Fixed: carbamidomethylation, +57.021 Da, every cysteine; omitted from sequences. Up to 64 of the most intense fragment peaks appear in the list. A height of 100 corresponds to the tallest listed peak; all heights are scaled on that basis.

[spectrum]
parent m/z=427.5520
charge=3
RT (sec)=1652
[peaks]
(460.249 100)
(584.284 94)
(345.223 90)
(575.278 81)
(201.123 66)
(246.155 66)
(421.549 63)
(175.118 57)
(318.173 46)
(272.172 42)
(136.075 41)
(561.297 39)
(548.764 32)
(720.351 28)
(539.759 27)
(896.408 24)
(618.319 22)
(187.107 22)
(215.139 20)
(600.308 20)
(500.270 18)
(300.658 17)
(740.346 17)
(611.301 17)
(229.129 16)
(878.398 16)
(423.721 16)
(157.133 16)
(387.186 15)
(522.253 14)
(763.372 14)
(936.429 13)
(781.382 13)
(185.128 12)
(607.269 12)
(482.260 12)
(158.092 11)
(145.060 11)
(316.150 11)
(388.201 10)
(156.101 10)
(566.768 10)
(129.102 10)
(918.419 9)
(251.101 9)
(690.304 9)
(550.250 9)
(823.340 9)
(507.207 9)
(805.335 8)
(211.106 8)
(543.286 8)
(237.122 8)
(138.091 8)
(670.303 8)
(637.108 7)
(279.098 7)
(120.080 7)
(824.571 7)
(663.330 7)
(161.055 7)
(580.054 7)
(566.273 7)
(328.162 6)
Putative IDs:
  IAK(+72.02)DYGTDVAR [75%]
Neutral mass: 1279.634 Da
Ions assigned: 175.118 = y1, 246.155 = y2, 345.223 = y3, 460.249 = y4, 561.297 = y5, 618.319 = y6, 781.382 = y7, 896.408 = y8, 548.764 = y9(2+), 584.284 = y10(2+), 185.128 = b2, 500.270 = b4, 663.330 = b5, 720.351 = b6, 936.429 = b8, 158.092 = y1-NH3, 229.129 = y2-NH3, 543.286 = y5-H2O, 600.308 = y6-H2O, 300.658 = y6-H2O(2+), 763.372 = y7-H2O, 878.398 = y8-H2O, 539.759 = y9-H2O(2+), 575.278 = y10-H2O(2+), 482.260 = b4-H2O, 918.419 = b8-H2O, 157.133 = a2, 421.549 = precursor-H2O(3+), 251.101 = internal DY-CO, 279.098 = internal DY, 316.150 = internal K(+72.02)D, 387.186 = internal AK(+72.02)D, 550.250 = internal AK(+72.02)DY, 136.075 = imm. Y

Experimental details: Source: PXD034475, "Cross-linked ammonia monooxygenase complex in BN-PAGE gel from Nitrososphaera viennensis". Sample organism: Nitrososphaera viennensis EN76. The study investigates the subunit composition and structure of the archaeal ammonia monooxygenase (AMO) complex. This dataset holds the in-gel DSSO cross-linking of the AMO band cut from a blue-native PAGE gel of Nitrososphaera viennensis membrane extracts, one sample measured with and without FAIMS at several compensation voltages. Sample conditions: strain: EN76; material: membrane protein complex (ammonia monooxygenase band); treatment: DSSO cross-linking; medium: freshwater medium with ammonium chloride and pyruvate, continuous culture; extract: DDM membrane extract, BN-PAGE band 7. Peptides were produced with trypsin as the protease. Measured on Q Exactive HF (HCD).